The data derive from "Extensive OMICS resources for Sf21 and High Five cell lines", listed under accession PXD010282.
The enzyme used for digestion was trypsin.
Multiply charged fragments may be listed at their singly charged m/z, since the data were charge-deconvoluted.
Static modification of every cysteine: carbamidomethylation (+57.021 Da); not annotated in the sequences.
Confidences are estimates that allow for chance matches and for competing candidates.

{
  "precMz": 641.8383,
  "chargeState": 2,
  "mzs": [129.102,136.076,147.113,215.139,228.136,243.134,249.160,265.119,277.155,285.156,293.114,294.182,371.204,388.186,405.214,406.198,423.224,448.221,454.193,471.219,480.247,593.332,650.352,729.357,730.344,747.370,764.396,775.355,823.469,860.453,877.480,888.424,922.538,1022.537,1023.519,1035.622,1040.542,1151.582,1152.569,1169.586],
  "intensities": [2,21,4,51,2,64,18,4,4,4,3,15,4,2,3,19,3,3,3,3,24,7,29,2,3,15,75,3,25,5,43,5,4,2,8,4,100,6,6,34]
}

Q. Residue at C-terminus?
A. K, that is, lysine.

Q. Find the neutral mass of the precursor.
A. Using (m/z − 1.00728) × 2, the mass is 1281.662 Da.

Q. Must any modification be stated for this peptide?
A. No, nothing to report.

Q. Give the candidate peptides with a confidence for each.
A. IEYINGLGEFK
Est. probability: 99%

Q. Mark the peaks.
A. 1040.54 y(9), 764.40 y(7), 243.13 b(2), 215.14 a(2), 877.48 y(8), 1169.59 y(10), 650.35 y(6), 480.25 y(4), 136.08 imm. Y, 406.20 b(3), 747.37 y(7)-NH3, 294.18 y(2), 1023.52 y(9)-NH3, 593.33 y(5), 1152.57 y(10)-NH3, 1151.58 y(10)-H2O, 860.45 b(8), 285.16 ING internal, 265.12 EY-CO internal, 147.11 y(1), 277.16 y(2)-NH3, 293.11 EY internal, 423.22 y(3), 405.21 y(3)-H2O, 448.22 YING internal, 129.10 y(1)-H2O, 1022.54 y(9)-H2O, 228.14 IN internal, 388.19 b(3)-H2O

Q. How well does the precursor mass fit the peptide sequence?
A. A theoretical m/z of 641.8375 puts the error at +1.2 ppm.